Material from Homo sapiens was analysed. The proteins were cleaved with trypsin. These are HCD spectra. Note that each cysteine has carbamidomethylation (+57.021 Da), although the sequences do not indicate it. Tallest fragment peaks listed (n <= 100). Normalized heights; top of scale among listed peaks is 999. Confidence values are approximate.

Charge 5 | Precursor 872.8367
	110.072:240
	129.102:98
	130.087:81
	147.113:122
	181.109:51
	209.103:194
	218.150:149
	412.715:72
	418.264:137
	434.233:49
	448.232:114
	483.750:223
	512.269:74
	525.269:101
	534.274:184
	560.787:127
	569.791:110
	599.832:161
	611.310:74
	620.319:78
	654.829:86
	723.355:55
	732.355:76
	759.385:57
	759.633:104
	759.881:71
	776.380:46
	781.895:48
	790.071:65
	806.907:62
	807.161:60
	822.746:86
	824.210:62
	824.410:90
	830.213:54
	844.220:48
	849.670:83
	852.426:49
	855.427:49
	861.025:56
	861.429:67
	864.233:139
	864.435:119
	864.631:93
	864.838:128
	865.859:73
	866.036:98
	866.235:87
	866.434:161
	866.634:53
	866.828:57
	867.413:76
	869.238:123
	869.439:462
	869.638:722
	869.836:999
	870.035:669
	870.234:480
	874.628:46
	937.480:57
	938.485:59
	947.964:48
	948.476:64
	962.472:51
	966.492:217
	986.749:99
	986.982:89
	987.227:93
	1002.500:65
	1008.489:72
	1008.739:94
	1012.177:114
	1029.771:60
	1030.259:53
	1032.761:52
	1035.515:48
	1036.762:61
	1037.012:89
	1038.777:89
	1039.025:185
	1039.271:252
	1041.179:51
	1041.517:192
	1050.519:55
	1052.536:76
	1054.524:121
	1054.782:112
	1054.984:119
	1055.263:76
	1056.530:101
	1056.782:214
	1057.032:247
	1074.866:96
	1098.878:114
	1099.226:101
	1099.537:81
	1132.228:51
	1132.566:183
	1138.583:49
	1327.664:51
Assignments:
| m/z | ion |
|---|---|
| 147.113 | y1+ +K |
| 218.150 | y2+ +A |
| 418.264 | y4+ +SL |
| 599.832 | y10++ |
| 947.964 | y16++ |
| 937.480 | y25+++ |
| 1012.177 | y27+++ +HS |
| 1041.179 | y28+++ +S |
| 1074.866 | y29+++ +T |
| 1132.228 | y31+++ +TA |
| 209.103 | b2+ +HA |
| 512.269 | b4+ +FR |
| 824.410 | b7+ +PTN |
| 412.715 | b7++ |
| 448.232 | b8++ +A |
| 966.492 | b9+ +A |
| 483.750 | b9++ |
| 534.274 | b10++ +T |
| 1138.583 | b11+ +A |
| 569.791 | b11++ |
| 620.319 | b12++ +T |
| 732.355 | b14++ +SH |
| 822.746 | b24+++ |
| 1327.664 | b26++ +ST |
| 129.102 | y1-H2O+ |
| 130.087 | y1-NH3+ |
| 1052.536 | y9-H2O+ |
| 948.476 | b9-H2O+ |
| 1050.519 | b10-NH3+ |
| 525.269 | b10-H2O++ |
| 560.787 | b11-H2O++ |
| 611.310 | b12-H2O++ |
| 654.829 | b13-H2O++ |
| 723.355 | b14-H2O++ |
| 181.109 | a2+ |
| 869.238 | parent-H2O^5 |
| 869.439 | parent-NH3^5 |
| 110.072 | imm(H) |
| 869.638 | parent-NH3^5 isotope |
| 869.836 | parent-NH3^5 2nd isotope |
| 870.035 | parent-NH3^5 3rd isotope |
| 1132.566 | y31+++ isotope |
Sequence: HAFRPTNAATATSHSTASRSNSLVSTFTMEKRGFYESLAK
Estimated confidence: strong, 90%
Molecular formula: C188H295N57O61S
Theoretical neutral mass: 4359.1455 Da
Precursor error: +0.4 ppm
Intensity explained: 55%
Source protein: Pleckstrin homology domain-containing family A member 1 (PLEKHA1, Q9HB21)
Location: 311-350
Observed mass: 4359.147 Da
Order not shown by the fragments: H1-A2, F3-R4, P5-N7, T16-V24, S25-T26, F27-E30, K31-E36, S37-L38